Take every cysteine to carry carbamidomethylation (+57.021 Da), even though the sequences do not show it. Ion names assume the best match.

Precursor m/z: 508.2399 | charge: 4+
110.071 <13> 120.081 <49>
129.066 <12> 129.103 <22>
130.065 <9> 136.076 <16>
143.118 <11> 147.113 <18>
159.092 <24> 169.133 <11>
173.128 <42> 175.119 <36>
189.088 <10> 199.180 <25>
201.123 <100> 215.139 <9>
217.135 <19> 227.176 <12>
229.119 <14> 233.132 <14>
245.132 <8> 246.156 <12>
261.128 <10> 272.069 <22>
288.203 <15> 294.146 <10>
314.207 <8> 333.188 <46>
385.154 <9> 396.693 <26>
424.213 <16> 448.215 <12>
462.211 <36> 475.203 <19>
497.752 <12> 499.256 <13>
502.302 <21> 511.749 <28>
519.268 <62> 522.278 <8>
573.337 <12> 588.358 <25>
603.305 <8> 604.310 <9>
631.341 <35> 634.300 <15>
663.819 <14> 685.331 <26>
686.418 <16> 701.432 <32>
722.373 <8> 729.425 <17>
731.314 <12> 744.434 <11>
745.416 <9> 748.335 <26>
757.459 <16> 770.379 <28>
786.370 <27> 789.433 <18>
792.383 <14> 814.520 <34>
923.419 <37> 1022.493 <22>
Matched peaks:
m/z 175.119: y1 +R
m/z 246.156: y2 +A
m/z 333.188: y3 +S
m/z 519.268: y4 +W
m/z 634.300: y5 +D
m/z 748.335: y6 +N
m/z 475.203: b4
m/z 792.383: b7 +IFG
m/z 396.693: b7++
m/z 923.419: b8 +M
m/z 462.211: b8++
m/z 1022.493: b9 +V
m/z 511.749: b9++
m/z 731.314: y6-NH3
m/z 110.071: imm. H
m/z 120.081: imm. F
m/z 159.092: imm. W
Putative IDs:
1) AHEHIFGMVLM(+15.99)NDWSAR: confident
Calculated monoisotopic mass: 2028.9298 Da
Precursor mass error: +0.3 ppm
Bond coverage: 10 of 16
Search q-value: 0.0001

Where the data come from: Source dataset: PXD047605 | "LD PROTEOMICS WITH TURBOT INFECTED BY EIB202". Source species: Scophthalmus maximus. Sample details: material: liver lipid droplets; time: 48 hours post-injection; treatment: PBS injection (control). The digest was prepared with trypsin. Spectra were acquired by HCD fragmentation; the instrument was Q Exactive HF.